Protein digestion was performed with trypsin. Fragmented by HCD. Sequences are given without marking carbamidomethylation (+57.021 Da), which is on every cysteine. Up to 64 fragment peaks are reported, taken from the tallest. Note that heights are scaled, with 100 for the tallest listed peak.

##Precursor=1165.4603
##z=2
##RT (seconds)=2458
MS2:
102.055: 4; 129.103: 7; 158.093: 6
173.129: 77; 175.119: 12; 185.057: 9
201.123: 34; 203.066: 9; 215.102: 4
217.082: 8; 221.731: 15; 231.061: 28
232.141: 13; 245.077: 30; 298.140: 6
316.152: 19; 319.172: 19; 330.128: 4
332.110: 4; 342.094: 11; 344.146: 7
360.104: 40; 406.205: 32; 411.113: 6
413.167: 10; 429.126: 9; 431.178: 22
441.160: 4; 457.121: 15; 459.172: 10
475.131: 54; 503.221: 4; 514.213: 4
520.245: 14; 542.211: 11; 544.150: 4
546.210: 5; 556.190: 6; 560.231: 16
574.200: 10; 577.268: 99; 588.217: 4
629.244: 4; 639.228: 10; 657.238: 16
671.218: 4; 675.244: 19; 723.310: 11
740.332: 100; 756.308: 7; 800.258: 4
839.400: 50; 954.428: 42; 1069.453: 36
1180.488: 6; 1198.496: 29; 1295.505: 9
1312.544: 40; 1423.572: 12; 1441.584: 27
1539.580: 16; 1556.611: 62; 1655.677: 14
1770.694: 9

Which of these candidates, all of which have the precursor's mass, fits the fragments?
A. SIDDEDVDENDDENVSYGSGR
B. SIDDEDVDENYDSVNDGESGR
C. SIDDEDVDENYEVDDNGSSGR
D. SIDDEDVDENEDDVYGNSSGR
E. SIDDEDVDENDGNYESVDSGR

D; SIDDEDVDENEDDVYGNSSGR. Matched b and y ions per candidate: 15 for A, 15 for B, 17 for C, 20 for D and 14 for E.

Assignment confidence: 0.99
Fragment matches: 175.119: y1, 232.141: y2, 319.172: y3, 406.205: y4, 520.245: y5, 577.268: y6, 740.332: y7, 839.400: y8, 954.428: y9, 1069.453: y10, 1198.496: y11, 1312.544: y12, 1441.584: y13, 1556.611: y14, 1655.677: y15, 1770.694: y16, 201.123: b2, 316.152: b3, 431.178: b4, 675.244: b6, 158.093: y1-NH3, 503.221: y5-NH3, 723.310: y7-NH3, 1180.488: y11-H2O, 1295.505: y12-NH3, 1423.572: y13-H2O, 1539.580: y14-NH3, 298.140: b3-H2O, 413.167: b4-H2O, 542.211: b5-H2O, 657.238: b6-H2O, 756.308: b7-H2O, 173.129: a2, 203.066: int DD-CO, 215.102: int DV, 217.082: int DE-CO, 231.061: int DD, 245.077: int DE, 330.128: int DVD, 342.094: int DDE-H2O, 344.146: int IDD, 360.104: int DDE, 459.172: int DEDV, 475.131: int DDED, 102.055: immonium E